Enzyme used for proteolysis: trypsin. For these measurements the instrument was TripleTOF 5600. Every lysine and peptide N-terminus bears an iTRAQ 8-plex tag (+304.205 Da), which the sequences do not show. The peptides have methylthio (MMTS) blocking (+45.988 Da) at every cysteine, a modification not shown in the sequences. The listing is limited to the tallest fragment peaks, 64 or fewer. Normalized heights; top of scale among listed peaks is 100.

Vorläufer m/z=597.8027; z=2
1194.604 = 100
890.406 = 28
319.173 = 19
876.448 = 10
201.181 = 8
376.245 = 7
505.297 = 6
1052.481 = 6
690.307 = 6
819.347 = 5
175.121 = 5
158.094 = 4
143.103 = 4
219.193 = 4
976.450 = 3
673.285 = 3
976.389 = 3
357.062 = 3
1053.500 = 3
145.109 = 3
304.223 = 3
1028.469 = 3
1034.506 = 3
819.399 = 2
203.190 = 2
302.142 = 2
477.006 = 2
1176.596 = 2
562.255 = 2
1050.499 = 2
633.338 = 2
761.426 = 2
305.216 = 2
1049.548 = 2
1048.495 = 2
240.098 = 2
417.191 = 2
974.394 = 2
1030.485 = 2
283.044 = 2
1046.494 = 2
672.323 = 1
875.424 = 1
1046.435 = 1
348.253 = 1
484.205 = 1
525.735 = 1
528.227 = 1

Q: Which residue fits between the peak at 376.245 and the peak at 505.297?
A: They sit 129.052 apart, and that matches glutamate (E) (residue mass 129.043).

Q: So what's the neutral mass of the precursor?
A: Computed: 1193.591 Da. Method: (m/z − 1.00728) × 2.

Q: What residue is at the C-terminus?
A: Arginine, symbol R.

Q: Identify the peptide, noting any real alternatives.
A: AEQQDSGR (99%)

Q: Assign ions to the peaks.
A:
mz,ion
1194.604,prec
319.173,y3
876.448,b5
376.245,b1
505.297,b2
690.307,y6
819.347,y7
175.121,y1
158.094,y1-NH3
673.285,y6-NH3
302.142,y3-NH3
562.255,y5
348.253,a1

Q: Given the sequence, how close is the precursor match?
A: Calc. m/z 597.8044, error -2.9 ppm.

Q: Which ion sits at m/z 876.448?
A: The ion observed at m/z 876.448 is b5. It represents the first 5 residues (AEQQD), charge 1+.